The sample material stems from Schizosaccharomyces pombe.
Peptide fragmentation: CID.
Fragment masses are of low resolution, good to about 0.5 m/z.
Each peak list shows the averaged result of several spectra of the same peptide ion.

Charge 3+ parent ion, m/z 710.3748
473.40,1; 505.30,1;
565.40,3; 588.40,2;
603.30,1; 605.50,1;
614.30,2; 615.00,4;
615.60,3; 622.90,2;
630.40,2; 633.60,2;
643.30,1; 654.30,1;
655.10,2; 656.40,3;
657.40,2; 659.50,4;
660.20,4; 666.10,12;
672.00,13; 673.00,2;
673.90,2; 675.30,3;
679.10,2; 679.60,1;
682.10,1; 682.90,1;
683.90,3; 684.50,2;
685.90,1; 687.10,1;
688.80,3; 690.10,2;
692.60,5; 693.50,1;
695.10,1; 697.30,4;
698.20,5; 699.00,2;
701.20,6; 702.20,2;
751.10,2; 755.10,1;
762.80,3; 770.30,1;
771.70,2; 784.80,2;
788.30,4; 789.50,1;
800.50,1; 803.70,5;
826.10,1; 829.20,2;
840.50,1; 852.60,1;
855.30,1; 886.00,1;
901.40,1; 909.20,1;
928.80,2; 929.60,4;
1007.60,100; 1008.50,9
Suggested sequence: LSQNHAHDILVLSIDNSRP [0.99]
Mods: none
Formula: C91H149N29O30
Monoisotopic mass: 2128.1025 Da
Matched intensity: 50%
Protein's organism: Schizosaccharomyces pombe
Labelled peaks:
b10^2 565.40
b11^2 615.00
b18-18^3 666.10
y6 701.20
y6 M+1 702.20
b17^2 929.60
b18^2 1007.60